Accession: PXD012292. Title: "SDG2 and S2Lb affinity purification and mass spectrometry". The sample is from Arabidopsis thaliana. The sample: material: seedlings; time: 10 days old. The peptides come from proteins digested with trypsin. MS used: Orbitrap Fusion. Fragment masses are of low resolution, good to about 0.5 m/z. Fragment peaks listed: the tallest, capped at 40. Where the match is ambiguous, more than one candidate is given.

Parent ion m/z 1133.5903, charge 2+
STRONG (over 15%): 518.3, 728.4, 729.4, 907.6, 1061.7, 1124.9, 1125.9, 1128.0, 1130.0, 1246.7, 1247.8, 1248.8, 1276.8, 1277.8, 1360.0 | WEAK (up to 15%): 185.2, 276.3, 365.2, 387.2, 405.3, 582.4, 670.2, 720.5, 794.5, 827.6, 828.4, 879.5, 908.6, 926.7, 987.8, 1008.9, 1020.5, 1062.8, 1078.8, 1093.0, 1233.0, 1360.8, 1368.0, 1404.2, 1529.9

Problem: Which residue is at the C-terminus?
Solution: K (lysine).

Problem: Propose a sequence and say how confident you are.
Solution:
- LC[Carbamidomethyl]GFMQGLIGQYAVPILEEK	confident, 99%

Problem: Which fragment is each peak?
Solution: 276.3 = y2 | 387.2 = y3-H2O | 405.3 = y3 | 518.3 = y4 | 720.5 = b6-NH3 | 728.4 = y6 | 729.4 = y6 M+1 | 794.5 = b7 | 827.6 = y7 | 879.5 = a8 | 907.6 = b8 | 908.6 = b8 M+1 | 1020.5 = b9 | 1061.7 = y9 | 1062.8 = y9 M+1 | 1124.9 = parent-H2O^2 | 1246.7 = y11 | 1247.8 = y11 M+1 | 1360.0 = y12 | 1360.8 = y12 M+1 | 1529.9 = y14

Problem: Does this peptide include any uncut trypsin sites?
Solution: None.